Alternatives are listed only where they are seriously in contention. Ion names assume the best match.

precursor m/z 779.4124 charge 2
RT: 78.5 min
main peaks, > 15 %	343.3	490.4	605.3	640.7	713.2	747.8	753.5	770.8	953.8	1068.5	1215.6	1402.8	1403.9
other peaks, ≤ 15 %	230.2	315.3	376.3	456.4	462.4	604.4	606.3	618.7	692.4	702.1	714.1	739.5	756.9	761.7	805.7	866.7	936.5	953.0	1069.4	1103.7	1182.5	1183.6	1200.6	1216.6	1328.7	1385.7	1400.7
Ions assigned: 315.3 [a1]; 343.3 [b1]; 376.3 [y1]; 462.4 [a2]; 490.4 [y2 or b2]; 604.4 [y3]; 605.3 [b3]; 606.3 [b3 isotope]; 692.4 [b4]; 753.5 [y4]; 770.8 [p-H2O++]; 953.8 [y6]; 1068.5 [y7 or b7]; 1182.5 [b8]; 1183.6 [b8 isotope]; 1215.6 [y8]; 1216.6 [y8 isotope]
Possible identities:
* [TMT6plex]-LFDSIC[Methylthio]NNK[TMT6plex] [very strong, 99%]
PTMs: a TMT 6/10/11-plex tag on the N-terminus, methylthio (MMTS) blocking on C6 and a TMT 6/10/11-plex tag on K9
Chemical formula: C62[13C]8H114N14[15N]2O19S2
Share of listed intensity explained: 60%
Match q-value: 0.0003
Precursor neutral mass: 1556.810 Da
Order taken from the database: F2-D3

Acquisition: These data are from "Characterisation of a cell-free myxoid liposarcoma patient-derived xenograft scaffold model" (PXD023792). In terms of species, the sample is from Homo sapiens. Conditions of this sample: material: decellularised tumour scaffold; clinical group: myxoid liposarcoma. Cleaved with trypsin. Acquisition details: instrument Orbitrap Fusion, fragmentation CID. Expect fragment mass errors of up to 0.5 m/z.